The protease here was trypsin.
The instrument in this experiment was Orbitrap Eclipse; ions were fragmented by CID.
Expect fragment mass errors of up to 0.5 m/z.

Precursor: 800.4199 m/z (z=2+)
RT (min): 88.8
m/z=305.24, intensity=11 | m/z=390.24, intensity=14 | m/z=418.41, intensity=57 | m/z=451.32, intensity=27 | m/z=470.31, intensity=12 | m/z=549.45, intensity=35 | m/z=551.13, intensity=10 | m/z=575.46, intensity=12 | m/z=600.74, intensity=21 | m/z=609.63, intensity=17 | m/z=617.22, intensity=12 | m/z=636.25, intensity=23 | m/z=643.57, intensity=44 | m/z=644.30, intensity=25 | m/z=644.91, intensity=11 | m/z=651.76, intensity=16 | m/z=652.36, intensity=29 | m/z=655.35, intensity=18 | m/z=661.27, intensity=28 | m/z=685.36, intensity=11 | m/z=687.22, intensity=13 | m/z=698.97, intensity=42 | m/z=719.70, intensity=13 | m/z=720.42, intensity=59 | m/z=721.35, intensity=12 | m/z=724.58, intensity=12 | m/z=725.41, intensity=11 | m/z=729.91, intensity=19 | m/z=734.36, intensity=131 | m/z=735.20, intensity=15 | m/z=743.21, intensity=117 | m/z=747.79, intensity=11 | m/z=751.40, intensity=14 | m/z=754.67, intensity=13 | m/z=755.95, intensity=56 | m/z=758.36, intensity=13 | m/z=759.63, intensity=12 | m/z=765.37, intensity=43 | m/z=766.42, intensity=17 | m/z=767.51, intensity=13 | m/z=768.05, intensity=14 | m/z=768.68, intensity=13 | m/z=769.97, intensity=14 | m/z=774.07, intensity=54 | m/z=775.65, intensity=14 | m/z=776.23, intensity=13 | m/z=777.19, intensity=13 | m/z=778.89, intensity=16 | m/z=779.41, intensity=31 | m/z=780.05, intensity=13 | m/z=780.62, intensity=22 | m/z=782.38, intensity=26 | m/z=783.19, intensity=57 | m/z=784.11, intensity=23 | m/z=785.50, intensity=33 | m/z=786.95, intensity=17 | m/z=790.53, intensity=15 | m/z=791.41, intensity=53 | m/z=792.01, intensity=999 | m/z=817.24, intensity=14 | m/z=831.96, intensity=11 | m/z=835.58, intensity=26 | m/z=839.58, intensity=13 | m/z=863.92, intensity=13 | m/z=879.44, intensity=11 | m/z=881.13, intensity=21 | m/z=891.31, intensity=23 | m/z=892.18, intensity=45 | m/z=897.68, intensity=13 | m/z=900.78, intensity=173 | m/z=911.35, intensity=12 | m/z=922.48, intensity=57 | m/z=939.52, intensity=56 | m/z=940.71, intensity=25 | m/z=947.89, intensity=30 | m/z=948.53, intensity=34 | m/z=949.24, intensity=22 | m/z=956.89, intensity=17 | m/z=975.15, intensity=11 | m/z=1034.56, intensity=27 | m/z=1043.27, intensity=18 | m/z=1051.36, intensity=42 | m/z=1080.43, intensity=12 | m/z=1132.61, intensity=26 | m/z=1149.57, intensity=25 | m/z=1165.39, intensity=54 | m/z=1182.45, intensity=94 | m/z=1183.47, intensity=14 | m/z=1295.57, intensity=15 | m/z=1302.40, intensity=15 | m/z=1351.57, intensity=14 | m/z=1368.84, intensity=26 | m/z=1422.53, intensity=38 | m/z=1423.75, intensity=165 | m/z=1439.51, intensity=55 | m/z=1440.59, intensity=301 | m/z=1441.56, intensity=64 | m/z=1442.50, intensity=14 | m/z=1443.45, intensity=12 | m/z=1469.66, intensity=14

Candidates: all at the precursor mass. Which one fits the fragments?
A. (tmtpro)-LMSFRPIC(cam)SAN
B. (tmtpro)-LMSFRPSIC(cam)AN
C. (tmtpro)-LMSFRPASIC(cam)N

(A)
Matches (b and y ions) = 16 for A, 12 for B and 11 for C.

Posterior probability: 99%
Labelled peaks: {"b1": 418.41, "b2": 549.45, "b3": 636.25, "y6-NH3": 644.30, "y6": 661.27, "b10++": 734.36, "b4-H2O": 765.37, "b4-H2O isotope": 766.42, "b4": 783.19, "b4 isotope": 784.11, "prec-H2O++": 791.41, "b5-NH3": 922.48, "b5": 939.52, "b5 isotope": 940.71, "y9-NH3": 1034.56, "y9": 1051.36, "b7-NH3": 1132.61, "b7": 1149.57, "y10-NH3": 1165.39, "y10": 1182.45, "y10 isotope": 1183.47}